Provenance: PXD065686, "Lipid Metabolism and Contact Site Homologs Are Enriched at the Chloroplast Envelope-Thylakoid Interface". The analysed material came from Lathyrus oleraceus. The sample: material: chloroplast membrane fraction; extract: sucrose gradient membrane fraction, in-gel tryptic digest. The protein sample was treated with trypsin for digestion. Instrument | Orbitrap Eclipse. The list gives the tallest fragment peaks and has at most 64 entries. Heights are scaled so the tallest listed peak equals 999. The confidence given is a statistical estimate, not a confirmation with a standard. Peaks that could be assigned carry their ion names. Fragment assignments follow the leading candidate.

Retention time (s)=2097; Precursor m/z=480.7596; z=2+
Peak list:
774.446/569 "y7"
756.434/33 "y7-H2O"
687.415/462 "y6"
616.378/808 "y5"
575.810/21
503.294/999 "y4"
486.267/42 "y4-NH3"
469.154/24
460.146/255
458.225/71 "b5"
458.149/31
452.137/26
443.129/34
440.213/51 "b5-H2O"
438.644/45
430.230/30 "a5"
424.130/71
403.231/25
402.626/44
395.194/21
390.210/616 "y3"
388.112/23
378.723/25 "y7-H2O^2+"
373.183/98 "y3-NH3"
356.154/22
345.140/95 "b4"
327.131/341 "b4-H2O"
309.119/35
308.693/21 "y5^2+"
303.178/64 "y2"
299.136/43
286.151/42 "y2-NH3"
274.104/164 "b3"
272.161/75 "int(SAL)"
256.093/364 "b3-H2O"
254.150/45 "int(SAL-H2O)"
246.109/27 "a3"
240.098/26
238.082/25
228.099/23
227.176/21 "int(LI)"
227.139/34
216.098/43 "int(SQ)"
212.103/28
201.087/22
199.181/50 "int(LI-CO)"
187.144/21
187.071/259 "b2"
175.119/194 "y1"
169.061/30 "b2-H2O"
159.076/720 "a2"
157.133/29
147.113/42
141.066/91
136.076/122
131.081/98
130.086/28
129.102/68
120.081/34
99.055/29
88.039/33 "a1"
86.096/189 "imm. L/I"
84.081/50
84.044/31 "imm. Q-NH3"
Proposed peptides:
* DASALISQR (prob. 0.99)
Modifications: none | Theoretical neutral mass: 959.5036 Da | Precursor mass error: +1.1 ppm | Intensity explained: 82% | Cleavages seen: 7 of 8 | Protein match: Uncharacterized protein (KIW84_071256, A0A9D4VIB0) | Precursor neutral mass: 959.505 Da | Stretches of unproven order: D1-A2